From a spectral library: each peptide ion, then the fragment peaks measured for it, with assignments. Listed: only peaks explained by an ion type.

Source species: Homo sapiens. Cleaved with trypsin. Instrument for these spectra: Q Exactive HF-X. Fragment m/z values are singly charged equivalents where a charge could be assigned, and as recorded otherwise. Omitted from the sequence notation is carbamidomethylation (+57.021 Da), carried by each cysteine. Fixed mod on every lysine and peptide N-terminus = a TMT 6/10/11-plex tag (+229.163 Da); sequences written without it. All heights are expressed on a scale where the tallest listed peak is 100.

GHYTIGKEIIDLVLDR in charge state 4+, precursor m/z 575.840
110.07 5 H immonium
136.08 83 Y immonium
175.12 47 y1
201.12 5 int ID-CO
212.63 11 b2++
229.12 10 int ID
230.17 21 intact tag
265.12 5 int YT
273.12 8 y2-NH3
287.19 11 b1
290.15 5 y2
294.16 18 b3++
328.19 5 int DLV
342.20 5 int IID
386.20 8 y3-NH3
396.26 20 a2
403.23 22 y3
415.29 8 int GK
424.25 100 b2
502.30 24 y4
528.37 5 int IGK
544.33 22 int GKE
559.32 14 a3
587.31 16 b3
615.38 42 y5
629.42 14 int TIGK
657.41 18 int IGKE
660.37 8 a4
670.35 66 b4-H2O
688.36 70 b4
730.41 40 y6
773.45 4 a5
783.44 6 b5-H2O
801.45 5 b5
858.47 5 b6
956.58 6 y8
1197.72 10 b7-H2O
1215.73 28 b7
1316.77 14 a8
1326.76 28 b8-H2O
1344.77 67 b8
1439.84 4 b9-H2O
1442.88 5 y10
1457.85 12 b9
1499.90 58 y11
1612.99 30 y12
1667.95 7 b11-H2O
1685.97 38 b11
1714.03 16 y13
Match confidence: 99%

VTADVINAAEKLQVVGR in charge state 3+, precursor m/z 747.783
101.07 5 Q immonium
102.05 4 E immonium
158.09 4 y1-NH3
175.12 17 y1
230.17 52 intact tag
232.14 4 y2
301.24 9 a1
329.24 8 b1
430.28 5 b2
616.35 19 b4
697.41 9 b5-H2O
715.42 12 b5
828.50 6 b6
1028.68 7 y7
1228.76 4 y9
1299.80 7 y10
1413.84 9 y11
1526.92 5 y12
1570.92 5 b11
1625.99 8 y13
1812.06 7 b13
1913.10 10 y16
2241.33 100 prec
Match confidence: 99%

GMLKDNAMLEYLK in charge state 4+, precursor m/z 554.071
102.05 9 E immonium
104.05 12 M immonium
136.08 35 Y immonium
215.14 3 int LE-CO
230.17 30 intact tag
243.13 5 int LE
376.28 71 y1
418.23 3 b2
489.36 36 y2
652.42 20 y3
763.46 3 y4-H2O
781.42 10 b10++
781.47 5 y4
871.55 3 b4-NH3
888.57 10 b4
894.55 3 y5
1003.60 37 b5
1089.65 6 a6
1117.64 52 b6
1160.69 45 a7
1188.68 100 b7
1291.73 21 a8
1319.72 62 b8
1404.81 4 a9
1432.81 17 b9
Match confidence: 99%